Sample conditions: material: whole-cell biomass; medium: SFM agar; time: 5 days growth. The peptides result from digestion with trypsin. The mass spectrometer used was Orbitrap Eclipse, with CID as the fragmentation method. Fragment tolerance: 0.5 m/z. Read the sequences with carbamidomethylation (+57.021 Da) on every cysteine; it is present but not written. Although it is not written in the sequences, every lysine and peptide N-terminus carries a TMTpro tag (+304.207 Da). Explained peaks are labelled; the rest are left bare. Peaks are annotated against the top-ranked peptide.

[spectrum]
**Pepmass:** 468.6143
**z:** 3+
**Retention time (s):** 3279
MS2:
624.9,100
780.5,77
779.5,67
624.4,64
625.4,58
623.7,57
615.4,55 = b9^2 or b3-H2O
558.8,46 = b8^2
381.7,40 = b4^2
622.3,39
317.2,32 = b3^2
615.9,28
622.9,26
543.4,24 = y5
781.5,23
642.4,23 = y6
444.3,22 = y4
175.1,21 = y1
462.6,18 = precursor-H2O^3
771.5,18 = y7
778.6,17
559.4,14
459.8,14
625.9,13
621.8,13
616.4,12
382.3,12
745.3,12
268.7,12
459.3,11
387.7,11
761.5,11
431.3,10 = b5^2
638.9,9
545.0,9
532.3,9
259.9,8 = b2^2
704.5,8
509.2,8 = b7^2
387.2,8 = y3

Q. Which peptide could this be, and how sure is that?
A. GRDEVVGVLR
Conf.: 0.99

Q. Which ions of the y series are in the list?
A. y1, y3, y4, y5, y6 and y7.

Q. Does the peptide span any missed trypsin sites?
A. 1, namely after R2.

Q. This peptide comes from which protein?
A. Transcriptional regulator, MarR family (KY5_4990c, A0A291QEL6), residues 64 to 73.

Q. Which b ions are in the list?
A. b2, b3, b4, b5, b7 and b8.